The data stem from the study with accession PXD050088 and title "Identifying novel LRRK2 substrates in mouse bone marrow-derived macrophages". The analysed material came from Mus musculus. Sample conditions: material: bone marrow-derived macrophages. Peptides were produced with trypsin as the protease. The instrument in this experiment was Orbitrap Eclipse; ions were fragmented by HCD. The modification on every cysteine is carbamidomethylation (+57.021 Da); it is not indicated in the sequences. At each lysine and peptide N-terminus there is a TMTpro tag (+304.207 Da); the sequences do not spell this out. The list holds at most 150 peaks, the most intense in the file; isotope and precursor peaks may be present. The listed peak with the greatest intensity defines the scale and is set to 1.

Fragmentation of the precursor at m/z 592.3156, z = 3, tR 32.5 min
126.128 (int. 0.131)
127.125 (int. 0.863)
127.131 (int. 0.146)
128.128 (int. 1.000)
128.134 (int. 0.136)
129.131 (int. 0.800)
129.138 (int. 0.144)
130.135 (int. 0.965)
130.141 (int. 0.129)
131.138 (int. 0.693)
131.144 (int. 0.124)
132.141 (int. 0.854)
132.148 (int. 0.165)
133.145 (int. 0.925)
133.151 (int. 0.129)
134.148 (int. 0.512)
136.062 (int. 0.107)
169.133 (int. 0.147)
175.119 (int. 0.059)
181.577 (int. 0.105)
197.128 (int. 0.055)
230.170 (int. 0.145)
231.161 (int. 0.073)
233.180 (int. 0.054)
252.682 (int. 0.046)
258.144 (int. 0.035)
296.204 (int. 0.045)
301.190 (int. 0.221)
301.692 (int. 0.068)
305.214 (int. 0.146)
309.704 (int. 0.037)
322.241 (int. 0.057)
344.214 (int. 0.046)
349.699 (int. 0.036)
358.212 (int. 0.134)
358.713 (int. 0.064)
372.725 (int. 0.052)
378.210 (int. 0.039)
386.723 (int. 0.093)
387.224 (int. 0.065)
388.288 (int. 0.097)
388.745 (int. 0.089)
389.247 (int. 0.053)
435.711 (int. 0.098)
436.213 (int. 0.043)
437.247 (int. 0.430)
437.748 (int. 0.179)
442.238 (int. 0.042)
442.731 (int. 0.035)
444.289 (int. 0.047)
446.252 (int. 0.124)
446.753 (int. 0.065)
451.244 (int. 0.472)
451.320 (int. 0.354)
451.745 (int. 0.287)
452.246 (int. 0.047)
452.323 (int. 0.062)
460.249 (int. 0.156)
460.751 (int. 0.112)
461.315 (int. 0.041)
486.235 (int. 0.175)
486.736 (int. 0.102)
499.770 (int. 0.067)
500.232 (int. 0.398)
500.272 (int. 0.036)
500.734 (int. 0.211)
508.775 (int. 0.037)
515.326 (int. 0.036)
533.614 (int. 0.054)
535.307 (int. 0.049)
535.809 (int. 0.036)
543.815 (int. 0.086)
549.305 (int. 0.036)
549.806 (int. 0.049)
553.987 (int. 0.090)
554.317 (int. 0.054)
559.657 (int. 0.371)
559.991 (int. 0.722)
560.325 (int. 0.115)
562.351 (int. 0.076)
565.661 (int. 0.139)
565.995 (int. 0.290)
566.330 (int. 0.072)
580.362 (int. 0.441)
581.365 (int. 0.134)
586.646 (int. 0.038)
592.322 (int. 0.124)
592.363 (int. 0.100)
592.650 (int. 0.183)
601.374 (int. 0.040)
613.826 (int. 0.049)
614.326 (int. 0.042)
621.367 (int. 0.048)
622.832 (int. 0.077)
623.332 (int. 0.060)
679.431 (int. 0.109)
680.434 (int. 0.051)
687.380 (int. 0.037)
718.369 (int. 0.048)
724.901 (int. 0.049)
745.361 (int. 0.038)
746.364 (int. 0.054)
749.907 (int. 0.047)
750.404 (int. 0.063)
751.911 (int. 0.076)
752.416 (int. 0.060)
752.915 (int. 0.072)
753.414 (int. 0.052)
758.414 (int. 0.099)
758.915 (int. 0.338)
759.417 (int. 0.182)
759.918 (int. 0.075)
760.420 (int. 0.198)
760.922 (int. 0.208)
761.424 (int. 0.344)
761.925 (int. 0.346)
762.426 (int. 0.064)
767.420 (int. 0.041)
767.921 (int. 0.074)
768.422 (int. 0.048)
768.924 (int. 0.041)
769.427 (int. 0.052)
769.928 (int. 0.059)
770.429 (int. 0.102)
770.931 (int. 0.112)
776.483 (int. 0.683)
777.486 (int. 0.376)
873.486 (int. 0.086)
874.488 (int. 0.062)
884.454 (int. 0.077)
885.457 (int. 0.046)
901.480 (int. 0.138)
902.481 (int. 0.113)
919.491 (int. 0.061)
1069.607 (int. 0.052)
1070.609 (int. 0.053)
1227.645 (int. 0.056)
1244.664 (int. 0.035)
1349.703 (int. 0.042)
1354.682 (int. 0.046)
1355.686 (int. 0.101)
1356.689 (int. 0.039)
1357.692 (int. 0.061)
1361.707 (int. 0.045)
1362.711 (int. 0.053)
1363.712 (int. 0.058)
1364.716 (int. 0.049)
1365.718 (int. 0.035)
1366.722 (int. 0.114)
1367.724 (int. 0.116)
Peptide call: RAS(+79.97)NGEPVEK [0.99]
Molecular formula: C60[13C]14H126N17[15N]4O26P | Calculated monoisotopic mass: 1773.9272 Da | Share of listed intensity explained: 63% | Protein match: Migration and invasion enhancer 1 (Mien1, Q9CQ86) | Protein's organism: Mus musculus | Neutral mass: 1773.925 Da | Residues the ladder does not order: A2-G5
Peak assignments: 126.128: reporter; 127.125: reporter; 127.131: reporter; 128.128: reporter; 128.134: reporter; 129.131: reporter; 129.138: reporter; 130.135: reporter; 130.141: reporter; 131.138: reporter; 131.144: reporter; 132.141: reporter; 132.148: reporter; 133.145: reporter; 133.151: reporter; 134.148: reporter; 231.161: b1^2; 301.190: b3-H3PO4^2; 301.692: b3-H3PO4^2 isotope; 305.214: whole tag; 358.212: b4-H3PO4^2; 358.713: b4-H3PO4^2 isotope; 386.723: b5-H3PO4^2; 387.224: b5-H3PO4^2 isotope; 388.745: y4^2; 389.247: y4^2 isotope; 435.711: b5^2; 436.213: b5^2 isotope; 451.244: b6-H3PO4^2; 451.320: y1; 451.745: b6-H3PO4^2 isotope; 452.246: b6-H3PO4^2 2nd isotope; 452.323: y1 isotope; 461.315: b1; 499.770: b7-H3PO4^2; 500.232: b6^2; 500.272: b7-H3PO4^2 isotope; 500.734: b6^2 isotope; 515.326: b2-NH3; 549.305: b8-H3PO4^2; 549.806: b8-H3PO4^2 isotope; 559.657: precursor-H3PO4^3; 559.991: precursor-H3PO4^3 isotope; 560.325: precursor-H3PO4^3 2nd isotope; 562.351: y2-H2O; 580.362: y2; 581.365: y2 isotope; 586.646: precursor-NH3^3; 601.374: b3-H3PO4; 613.826: b9-H3PO4^2; 614.326: b9-H3PO4^2 isotope; 679.431: y3; 680.434: y3 isotope; 776.483: y4; 777.486: y4 isotope; 901.480: b6-H3PO4; 902.481: b6-H3PO4 isotope